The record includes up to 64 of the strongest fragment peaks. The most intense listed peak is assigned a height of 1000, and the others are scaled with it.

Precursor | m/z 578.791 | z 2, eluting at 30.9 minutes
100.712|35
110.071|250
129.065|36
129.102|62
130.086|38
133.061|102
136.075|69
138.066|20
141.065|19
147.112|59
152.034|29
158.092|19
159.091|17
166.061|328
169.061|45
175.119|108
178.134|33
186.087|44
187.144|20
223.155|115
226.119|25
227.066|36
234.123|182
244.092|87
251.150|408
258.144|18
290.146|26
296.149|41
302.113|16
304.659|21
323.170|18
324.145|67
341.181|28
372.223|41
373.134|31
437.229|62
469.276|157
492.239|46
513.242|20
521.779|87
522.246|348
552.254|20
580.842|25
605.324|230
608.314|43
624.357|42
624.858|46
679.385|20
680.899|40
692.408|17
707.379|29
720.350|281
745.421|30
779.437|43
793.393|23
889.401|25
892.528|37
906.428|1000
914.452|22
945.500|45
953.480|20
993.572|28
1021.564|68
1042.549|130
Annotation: y1 +R = 175.119; y4 +STE = 492.239; y5 +L = 605.324; y6 +D = 720.350; y7 +W = 906.428; y8++ +H = 522.246; b2 +IH = 251.150; b3 +W = 437.229; b4 +D = 552.254; y1-NH3 = 158.092; y7-NH3 = 889.401; y8-H2O++ = 513.242; a2 = 223.155; internal HW-CO = 296.149; internal WD = 302.113; internal HW = 324.145; Imm-H = 110.071; Imm-W = 159.091
Best match: IHWDLSTER, almost certain
PTMs: none
Calculated monoisotopic mass: 1155.5673 Da
Intensity explained: 56%
Backbone bonds with an ion: 6 of 8
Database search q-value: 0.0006
Source protein: AarF domain-containing protein kinase 1 (ADCK1, Q86TW2)
Position in protein: 258-266
Organism: Homo sapiens

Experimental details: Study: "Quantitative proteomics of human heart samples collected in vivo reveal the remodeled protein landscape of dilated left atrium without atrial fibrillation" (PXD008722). The sample was sourced from Homo sapiens. Experimental condition: material: right atrium biopsy; clinical group: mitral valve regurgitation; fraction: 12. The protease here was trypsin. Recorded with HCD fragmentation (instrument: Q Exactive).